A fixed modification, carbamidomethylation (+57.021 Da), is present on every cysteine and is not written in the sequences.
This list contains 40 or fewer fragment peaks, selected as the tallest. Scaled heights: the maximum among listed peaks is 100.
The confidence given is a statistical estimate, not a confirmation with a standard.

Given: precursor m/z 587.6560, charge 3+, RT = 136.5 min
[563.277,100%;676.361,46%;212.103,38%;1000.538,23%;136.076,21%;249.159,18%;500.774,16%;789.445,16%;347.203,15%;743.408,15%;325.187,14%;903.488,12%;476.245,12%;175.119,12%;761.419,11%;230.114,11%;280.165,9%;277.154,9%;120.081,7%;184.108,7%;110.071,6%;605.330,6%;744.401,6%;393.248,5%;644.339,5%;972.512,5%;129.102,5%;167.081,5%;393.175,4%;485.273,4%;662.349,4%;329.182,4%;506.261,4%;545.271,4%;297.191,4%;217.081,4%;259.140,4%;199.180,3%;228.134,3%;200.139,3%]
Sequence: LYTQVGVPNLLSEATR, probability 99%
Modified residues: none
Theoretical neutral mass: 1759.9468 Da
Precursor mass error: -0.4 ppm
Share of listed intensity explained: 89%
Protein match: AAEL000344-PA (AaeL_AAEL000344, A0A1S4EVK5)
Location: 214-229
Protein's organism: Aedes aegypti
Residues whose order the peaks leave open: L1-Y2, T3-Q4, A14-T15
Peak assignments: 175.119 = y1 +R, 347.203 = y3 +AT, 476.245 = y4 +E, 563.277 = y5 +S, 676.361 = y6 +L, 789.445 = y7 +L, 903.488 = y8 +N, 1000.538 = y9 +P, 500.774 = y9++, 277.154 = b2 +LY, 506.261 = b4 +TQ, 605.330 = b5 +V, 662.349 = b6 +G, 761.419 = b7 +V, 972.512 = b9 +PN, 230.114 = y4-NH3++, 545.271 = y5-H2O, 644.339 = b6-H2O, 743.408 = b7-H2O, 249.159 = a2, 184.108 = internal PN-CO, 200.139 = internal QV-CO, 212.103 = internal PN, 217.081 = internal SE, 228.134 = internal QV, 325.187 = internal PNL, 329.182 = internal TQV, 393.175 = internal YTQ, 136.076 = imm(Y)

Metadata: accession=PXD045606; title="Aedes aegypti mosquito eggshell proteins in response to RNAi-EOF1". This sample is of Aedes aegypti aegypti origin. Aedes aegypti females were injected with dsRNA against eggshell organizing factor 1 (EOF1) or a firefly luciferase control, then blood fed. Eggshells from mature follicles were isolated and their proteins compared by proteomics to find proteins changed by EOF1 knockdown. The sample: material: eggshell from mature ovarian follicles; extract: 6 M guanidine hydrochloride extraction, gel band; time: 4 days after blood meal. The digesting enzyme was trypsin. Instrument for these spectra: Q Exactive Plus.